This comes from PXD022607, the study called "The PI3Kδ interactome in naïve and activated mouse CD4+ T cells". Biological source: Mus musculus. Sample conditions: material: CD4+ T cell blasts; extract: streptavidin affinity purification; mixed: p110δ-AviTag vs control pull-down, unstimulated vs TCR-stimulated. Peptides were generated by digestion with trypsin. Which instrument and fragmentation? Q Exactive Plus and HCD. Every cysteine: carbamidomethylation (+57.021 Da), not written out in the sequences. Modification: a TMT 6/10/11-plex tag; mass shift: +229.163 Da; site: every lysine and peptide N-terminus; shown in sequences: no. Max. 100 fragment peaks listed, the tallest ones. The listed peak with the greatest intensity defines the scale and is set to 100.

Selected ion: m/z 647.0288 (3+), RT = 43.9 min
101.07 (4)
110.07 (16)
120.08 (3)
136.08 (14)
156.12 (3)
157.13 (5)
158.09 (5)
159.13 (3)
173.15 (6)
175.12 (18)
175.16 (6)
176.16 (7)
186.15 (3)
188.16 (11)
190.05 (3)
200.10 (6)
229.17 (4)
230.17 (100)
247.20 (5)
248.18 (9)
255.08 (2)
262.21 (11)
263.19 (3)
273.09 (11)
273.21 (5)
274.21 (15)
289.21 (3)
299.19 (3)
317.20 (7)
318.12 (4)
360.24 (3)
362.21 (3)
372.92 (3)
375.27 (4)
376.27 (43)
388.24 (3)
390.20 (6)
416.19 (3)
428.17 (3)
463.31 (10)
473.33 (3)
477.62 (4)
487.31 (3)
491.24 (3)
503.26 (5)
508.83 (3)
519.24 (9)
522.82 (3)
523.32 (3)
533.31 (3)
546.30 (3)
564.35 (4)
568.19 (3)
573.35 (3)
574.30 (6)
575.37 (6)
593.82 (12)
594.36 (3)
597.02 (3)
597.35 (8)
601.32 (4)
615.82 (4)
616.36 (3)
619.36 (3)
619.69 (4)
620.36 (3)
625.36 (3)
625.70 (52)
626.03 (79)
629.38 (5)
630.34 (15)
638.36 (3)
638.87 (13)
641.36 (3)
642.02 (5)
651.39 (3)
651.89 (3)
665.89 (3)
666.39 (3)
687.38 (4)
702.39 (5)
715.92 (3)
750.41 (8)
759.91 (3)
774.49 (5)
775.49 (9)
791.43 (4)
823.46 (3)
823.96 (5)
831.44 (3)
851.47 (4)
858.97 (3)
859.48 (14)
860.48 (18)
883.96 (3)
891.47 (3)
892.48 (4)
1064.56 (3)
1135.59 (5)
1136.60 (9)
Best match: SAGELKEM[Oxidation]QDK (confidence 90%)
Modifications: oxidation on M8; Chemical formula: C74[13C]12H146N17[15N]3O27S; Precursor mass error: -2.8 ppm; Bonds covered: 7 of 10; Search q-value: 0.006; Neutral mass: 1938.065 Da; Order not fixed by the main ion series: G3-E4, E7-M8, Q9-D10
What each peak is: imm(Q) at 101.07; intact tag at 230.17; a1 at 289.21; b1 at 317.20; a2 at 360.24; y1 at 376.27; b2 at 388.24; b6(2+) at 522.82; b6(2+) 13C at 523.32; a4 at 546.30; b4 at 574.30; y3 at 619.36; parent-64(3+) at 625.70; parent-64(3+) 13C at 626.03; parent-17(3+) at 641.36; b5 at 687.38; y4-64 at 702.39; y5-64 at 831.44